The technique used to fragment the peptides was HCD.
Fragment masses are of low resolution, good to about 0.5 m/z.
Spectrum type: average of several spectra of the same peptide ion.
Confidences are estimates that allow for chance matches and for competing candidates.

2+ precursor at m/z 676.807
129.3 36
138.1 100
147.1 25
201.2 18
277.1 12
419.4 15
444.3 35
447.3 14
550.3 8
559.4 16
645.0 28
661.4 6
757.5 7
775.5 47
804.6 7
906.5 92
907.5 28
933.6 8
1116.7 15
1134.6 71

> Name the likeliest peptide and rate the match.
AM[Oxidation]EVMSEDSPLK
Assignment confidence: confident, 99%
Alternatives: -

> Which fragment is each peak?
m/z 129.3: y1-H2O
m/z 147.1: y1
m/z 201.2: b2-H2O
m/z 419.4: a4
m/z 444.3: y4
m/z 447.3: b4
m/z 550.3: a5
m/z 559.4: y5
m/z 757.5: y7-H2O
m/z 775.5: y7
m/z 906.5: y8
m/z 907.5: y8 isotope
m/z 1116.7: y10-H2O
m/z 1134.6: y10

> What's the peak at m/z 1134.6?
m/z 1134.6 is assigned as y10, that is, the last 10 residues (EVMSEDSPLK), charge 1+.

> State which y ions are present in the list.
y1, y4, y5, y7, y8 and y10.